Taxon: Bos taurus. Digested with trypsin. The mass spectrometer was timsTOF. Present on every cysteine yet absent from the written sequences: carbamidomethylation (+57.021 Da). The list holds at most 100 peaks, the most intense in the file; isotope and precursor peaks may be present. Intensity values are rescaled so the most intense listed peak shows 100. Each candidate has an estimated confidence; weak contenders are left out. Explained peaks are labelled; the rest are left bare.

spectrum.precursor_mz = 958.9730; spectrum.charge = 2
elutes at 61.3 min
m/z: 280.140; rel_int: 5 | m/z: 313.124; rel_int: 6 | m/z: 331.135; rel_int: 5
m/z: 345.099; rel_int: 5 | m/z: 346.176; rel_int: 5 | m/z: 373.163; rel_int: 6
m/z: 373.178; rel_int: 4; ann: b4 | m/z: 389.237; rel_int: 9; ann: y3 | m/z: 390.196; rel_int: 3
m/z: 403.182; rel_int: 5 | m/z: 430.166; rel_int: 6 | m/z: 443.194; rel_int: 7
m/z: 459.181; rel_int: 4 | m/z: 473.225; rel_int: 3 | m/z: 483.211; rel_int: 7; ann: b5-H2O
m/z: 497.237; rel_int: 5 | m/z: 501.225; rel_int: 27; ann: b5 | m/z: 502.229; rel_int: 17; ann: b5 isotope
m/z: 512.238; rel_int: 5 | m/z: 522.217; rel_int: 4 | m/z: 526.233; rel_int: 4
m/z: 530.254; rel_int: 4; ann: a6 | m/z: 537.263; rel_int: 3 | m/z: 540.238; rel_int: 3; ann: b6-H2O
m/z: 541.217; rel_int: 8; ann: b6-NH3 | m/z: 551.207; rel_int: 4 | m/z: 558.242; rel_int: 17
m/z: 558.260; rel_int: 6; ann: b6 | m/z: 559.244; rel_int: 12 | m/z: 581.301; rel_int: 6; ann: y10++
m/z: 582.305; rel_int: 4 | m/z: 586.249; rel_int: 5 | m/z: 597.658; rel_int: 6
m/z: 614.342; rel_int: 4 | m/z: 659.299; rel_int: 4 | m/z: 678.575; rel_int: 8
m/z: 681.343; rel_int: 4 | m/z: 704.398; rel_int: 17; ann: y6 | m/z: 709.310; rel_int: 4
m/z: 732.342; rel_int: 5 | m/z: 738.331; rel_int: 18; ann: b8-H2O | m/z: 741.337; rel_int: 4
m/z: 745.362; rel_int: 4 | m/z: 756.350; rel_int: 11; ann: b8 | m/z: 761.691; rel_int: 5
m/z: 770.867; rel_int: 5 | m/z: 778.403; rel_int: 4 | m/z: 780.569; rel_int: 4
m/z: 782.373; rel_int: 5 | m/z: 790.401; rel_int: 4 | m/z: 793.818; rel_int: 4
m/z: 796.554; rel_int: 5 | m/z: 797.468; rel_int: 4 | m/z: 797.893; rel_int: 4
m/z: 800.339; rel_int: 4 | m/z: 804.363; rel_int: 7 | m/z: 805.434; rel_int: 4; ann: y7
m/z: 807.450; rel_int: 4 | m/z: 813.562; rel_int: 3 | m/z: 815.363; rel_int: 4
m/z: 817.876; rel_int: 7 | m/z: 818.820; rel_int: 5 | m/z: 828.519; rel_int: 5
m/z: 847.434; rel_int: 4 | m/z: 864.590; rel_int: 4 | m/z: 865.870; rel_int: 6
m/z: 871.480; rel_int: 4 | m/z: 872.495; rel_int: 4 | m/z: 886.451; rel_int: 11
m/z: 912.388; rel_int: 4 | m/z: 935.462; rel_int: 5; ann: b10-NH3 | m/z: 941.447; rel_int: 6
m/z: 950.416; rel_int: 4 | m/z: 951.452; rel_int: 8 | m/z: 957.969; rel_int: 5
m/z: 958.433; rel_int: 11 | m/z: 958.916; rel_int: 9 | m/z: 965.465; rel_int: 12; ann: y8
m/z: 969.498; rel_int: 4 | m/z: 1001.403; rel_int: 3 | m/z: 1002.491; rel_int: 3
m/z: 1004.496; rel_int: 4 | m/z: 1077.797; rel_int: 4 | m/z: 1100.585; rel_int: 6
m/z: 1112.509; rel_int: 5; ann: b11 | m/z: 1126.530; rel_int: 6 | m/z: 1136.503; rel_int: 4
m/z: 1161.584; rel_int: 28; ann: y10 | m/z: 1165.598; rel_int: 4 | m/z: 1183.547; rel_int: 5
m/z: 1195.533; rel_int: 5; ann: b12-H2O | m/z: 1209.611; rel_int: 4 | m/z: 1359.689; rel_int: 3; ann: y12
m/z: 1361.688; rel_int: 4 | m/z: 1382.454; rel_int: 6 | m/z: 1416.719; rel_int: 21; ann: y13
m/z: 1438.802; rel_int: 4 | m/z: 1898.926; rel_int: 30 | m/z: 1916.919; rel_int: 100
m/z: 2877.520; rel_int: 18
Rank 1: AVDSQGPTPVCTPAFLEK (very likely, 90%)
Elemental formula: C84H133N21O28S
Calculated monoisotopic mass: 1915.9350 Da
Precursor error: -1.8 ppm
Share of listed intensity explained: 29%
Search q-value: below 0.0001
From protein: MKI67 FHA domain-interacting nucleolar phosphoprotein (NIFK, Q3SZM1)
Order not fixed by the main ion series: A1-S4, P7-T8, P9-V10, P13-F15, L16-K18